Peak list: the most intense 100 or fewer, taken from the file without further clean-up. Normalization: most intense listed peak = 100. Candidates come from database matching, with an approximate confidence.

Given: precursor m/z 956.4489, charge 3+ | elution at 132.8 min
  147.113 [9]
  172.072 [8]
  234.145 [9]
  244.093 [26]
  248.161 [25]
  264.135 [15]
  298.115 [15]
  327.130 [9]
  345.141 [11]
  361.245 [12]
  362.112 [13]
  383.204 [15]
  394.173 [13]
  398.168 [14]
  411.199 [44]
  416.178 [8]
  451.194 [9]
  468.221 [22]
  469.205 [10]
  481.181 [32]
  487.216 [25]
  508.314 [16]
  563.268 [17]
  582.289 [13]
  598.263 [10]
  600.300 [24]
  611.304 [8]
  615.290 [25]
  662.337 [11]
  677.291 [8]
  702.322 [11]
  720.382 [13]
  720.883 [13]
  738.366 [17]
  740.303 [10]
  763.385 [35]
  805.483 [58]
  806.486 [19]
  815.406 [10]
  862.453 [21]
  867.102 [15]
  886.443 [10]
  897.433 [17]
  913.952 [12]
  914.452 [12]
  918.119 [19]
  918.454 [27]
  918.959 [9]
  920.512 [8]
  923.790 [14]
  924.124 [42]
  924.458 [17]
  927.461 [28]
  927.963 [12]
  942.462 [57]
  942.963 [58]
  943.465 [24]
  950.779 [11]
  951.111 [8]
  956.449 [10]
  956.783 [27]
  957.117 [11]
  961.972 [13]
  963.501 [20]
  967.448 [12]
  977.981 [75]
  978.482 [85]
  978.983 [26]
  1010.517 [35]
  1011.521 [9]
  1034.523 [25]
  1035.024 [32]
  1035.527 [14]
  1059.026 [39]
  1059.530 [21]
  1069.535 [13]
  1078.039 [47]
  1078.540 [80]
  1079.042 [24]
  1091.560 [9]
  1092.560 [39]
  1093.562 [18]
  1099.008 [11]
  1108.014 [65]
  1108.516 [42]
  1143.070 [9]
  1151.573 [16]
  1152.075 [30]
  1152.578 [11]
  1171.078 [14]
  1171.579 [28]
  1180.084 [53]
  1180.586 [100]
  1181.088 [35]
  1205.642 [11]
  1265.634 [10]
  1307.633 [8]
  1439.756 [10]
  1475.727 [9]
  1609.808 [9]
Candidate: GNS[Phospho]GLGFSIAGGTDNPHIGDDPSIFITK
Match probability: 99%
Modified residues: phosphorylation on S3; Molecular formula: C122H188N33O45P; Calculated monoisotopic mass: 2866.3175 Da; Precursor mass error: +2.6 ppm; Explained intensity: 63%; Bonds covered: 17 of 27; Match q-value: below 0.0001; Protein: Disks large homolog 4 (DLG4, P78352)
What each peak is: 147.11 y1, 248.16 y2, 361.25 y3, 508.31 y4, 805.48 y7, 920.51 y8, 1092.56 y10, 1205.64 y11, 1439.76 y13, 720.38 y13^2, 913.95 y17^2, 942.46 y18^2, 977.98 y19^2, 1034.52 y20^2, 1078.04 y21^2, 1151.57 y22^2, 1180.08 y23^2, 172.07 b2, 1069.54 y21-NH3^2, 1143.07 y22-NH3^2, 1171.08 y23-H2O^2, 1171.58 y23-NH3^2, 298.12 b4-H3PO4, 411.20 b5-H3PO4, 468.22 b6-H3PO4, 615.29 b7-H3PO4, 702.32 b8-H3PO4, 815.41 b9-H3PO4, 886.44 b10-H3PO4, 923.79 prec-H3PO4^3, 956.45 prec^3, 327.13 DNP internal, 720.88 y13^2 13C, 806.49 y7 13C, 914.45 y17^2 13C, 924.12 prec-H3PO4^3 13C, 924.46 prec-H3PO4^3 13C2, 942.96 y18^2 13C, 943.47 y18^2 13C2, 956.78 prec^3 13C, 957.12 prec^3 13C2, 978.48 y19^2 13C, 978.98 y19^2 13C2, 1035.02 y20^2 13C, 1035.53 y20^2 13C2, 1078.54 y21^2 13C, 1079.04 y21^2 13C2, 1093.56 y10 13C, 1152.08 y22^2 13C, 1152.58 y22^2 13C2, 1180.59 y23^2 13C, 1181.09 y23^2 13C2

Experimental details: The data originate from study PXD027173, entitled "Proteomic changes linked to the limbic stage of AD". The analysed material came from Homo sapiens. Sample details: material: brain tissue, entorhinal cortex; clinical group: Alzheimer's disease (Braak stage III-IV); extract: Fe(III)-IMAC phosphopeptide enrichment. The sample was digested using trypsin. Precursors were fragmented using HCD; instrument: Q Exactive HF.